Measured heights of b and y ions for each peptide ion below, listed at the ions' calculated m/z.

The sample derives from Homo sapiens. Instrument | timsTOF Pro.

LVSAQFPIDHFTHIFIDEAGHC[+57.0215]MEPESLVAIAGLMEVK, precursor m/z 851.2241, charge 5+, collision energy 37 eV
<246.181, 100> [y2]
<300.192, 33> [b3]
<375.224, 48> [y3]
<619.348, 37> [y5]
<676.370, 61> [y6]
<747.407, 24> [y7]
<931.528, 51> [y9]
<971.520, 30> [b9]

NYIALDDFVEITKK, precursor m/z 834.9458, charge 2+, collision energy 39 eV
<278.114, 23> [b2]
<376.255, 23> [y3]
<391.198, 100> [b3]
<462.235, 14> [b4]
<618.382, 50> [y5]
<690.346, 12> [b6]
<717.451, 32> [y6]
<864.519, 21> [y7]
<979.546, 34> [y8]
<1051.510, 6> [b9]
<1094.573, 29> [y9]
<1180.552, 6> [b10]
<1207.657, 25> [y10]
<1278.694, 48> [y11]
<1391.778, 34> [y12]

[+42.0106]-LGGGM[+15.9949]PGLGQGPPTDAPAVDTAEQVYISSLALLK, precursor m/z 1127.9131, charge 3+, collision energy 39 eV
<260.197, 100> [y2]
<373.281, 69> [y3]
<444.318, 31> [y4]
<644.434, 31> [y6]
<731.466, 81> [y7]
<844.550, 31> [y8]
<926.440, 39> [b10]
<959.530, 16> [y18++]
<1007.614, 97> [y9]
<1106.682, 45> [y10]
<1234.741, 37> [y11]
<1434.820, 34> [y13]
<1535.868, 13> [y14]
<1650.895, 43> [y15]

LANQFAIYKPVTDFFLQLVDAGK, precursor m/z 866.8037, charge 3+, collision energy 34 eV
<299.171, 59> [b3]
<390.198, 60> [y4]
<427.230, 58> [b4]
<489.267, 40> [y5]
<495.785, 59> [y9++]
<569.319, 84> [y10++]
<573.819, 49> [b10++]
<574.298, 40> [b5]
<602.351, 84> [y6]
<623.353, 48> [b11++]
<645.336, 76> [b6]
<730.409, 38> [y7]
<731.390, 52> [b13++]
<758.420, 69> [b7]
<775.417, 100> [y14++]
<839.464, 58> [y15++]
<843.493, 48> [y8]
<920.996, 45> [y16++]
<921.483, 59> [b8]
<977.538, 30> [y17++]
<990.562, 58> [y9]
<1013.056, 31> [y18++]
<1049.578, 30> [b9]
<1055.572, 61> [b18++]
<1086.591, 85> [y19++]
<1105.106, 24> [b19++]
<1137.630, 61> [y10]
<1150.620, 11> [y20++]
<1162.620, 43> [b20++]
<1207.641, 34> [y21++]
<1245.699, 27> [b11]
<1252.657, 11> [y11]
<1353.705, 29> [y12]
<1461.774, 24> [b13]

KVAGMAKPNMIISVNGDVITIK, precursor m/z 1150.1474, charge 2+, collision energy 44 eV
<361.245, 40> [y3]
<487.270, 45> [b5]
<573.397, 60> [y5]
<686.402, 42> [b7]
<688.424, 44> [y6]
<859.488, 79> [y8]
<1045.589, 14> [y10]
<1141.622, 100> [b11]

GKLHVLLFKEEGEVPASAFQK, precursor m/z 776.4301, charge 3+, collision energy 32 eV
<275.171, 29> [y2]
<422.240, 24> [y3]
<436.267, 41> [b4]
<493.277, 45> [y4]
<535.335, 23> [b5]
<583.358, 67> [b10++]
<646.312, 79> [y12++]
<647.880, 35> [b11++]
<648.419, 44> [b6]
<651.346, 26> [y6]
<710.359, 24> [y13++]
<740.912, 65> [b13++]
<748.399, 27> [y7]
<761.503, 33> [b7]
<783.894, 81> [y14++]
<790.446, 51> [b14++]
<896.978, 86> [y16++]
<908.572, 28> [b8]
<976.510, 100> [y9]
<1027.059, 63> [b19++]
<1033.531, 14> [y10]
<1091.089, 56> [b20++]
<1291.616, 35> [y12]

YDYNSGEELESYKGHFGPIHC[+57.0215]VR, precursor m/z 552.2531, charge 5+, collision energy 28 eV
<279.098, 49> [b2]
<434.218, 84> [y3]
<442.161, 47> [b3]
<571.277, 100> [y4]
<654.343, 35> [y11++]
<735.875, 27> [y12++]
<779.391, 55> [y13++]
<781.414, 26> [y6]
<843.912, 62> [y14++]
<964.975, 64> [y16++]
<985.504, 12> [y8]